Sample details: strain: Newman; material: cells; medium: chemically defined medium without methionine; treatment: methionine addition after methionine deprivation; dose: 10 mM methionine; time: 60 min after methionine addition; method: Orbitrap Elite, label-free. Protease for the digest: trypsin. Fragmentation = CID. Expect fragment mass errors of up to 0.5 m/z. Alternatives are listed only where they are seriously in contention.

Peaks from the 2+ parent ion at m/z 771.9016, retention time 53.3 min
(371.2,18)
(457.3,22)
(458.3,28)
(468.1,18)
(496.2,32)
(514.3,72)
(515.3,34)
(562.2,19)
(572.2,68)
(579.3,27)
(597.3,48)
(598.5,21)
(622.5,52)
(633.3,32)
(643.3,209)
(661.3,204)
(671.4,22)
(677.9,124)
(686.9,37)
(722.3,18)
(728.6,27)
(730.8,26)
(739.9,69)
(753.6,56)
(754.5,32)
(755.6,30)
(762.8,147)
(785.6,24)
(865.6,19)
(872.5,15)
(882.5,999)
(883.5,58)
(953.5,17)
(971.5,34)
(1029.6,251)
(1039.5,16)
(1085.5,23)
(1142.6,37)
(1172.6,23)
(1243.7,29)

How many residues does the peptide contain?
It has 15 residues.

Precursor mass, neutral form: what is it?
It is 1541.789 Da, since (m/z − 1.00728) × 2 gives that value.

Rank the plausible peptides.
#1 VAETLM[+15.9949]PGGVNSPVR 0.99

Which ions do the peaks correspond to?
882.5 → y9
1029.6 → y10
643.3 → b6-H2O
661.3 → b6
762.8 → p-H2O^2
677.9 → y13-H2O^2
514.3 → b5
883.5 → y9 iso1
622.5 → y12^2
1142.6 → y11
686.9 → y13^2
971.5 → b10
633.3 → a6
496.2 → b5-H2O
1243.7 → y12
458.3 → y4
728.6 → y7
785.6 → y8
1085.5 → b11
1172.6 → b12
671.4 → y6
371.2 → y3
953.5 → b10-H2O
872.5 → b9

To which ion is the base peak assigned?
m/z 882.5 corresponds to y9, i.e. the last 9 residues (PGGVNSPVR), charge 1+.

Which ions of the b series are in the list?
b5, b6, b9, b10, b11 and b12.

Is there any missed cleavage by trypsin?
No.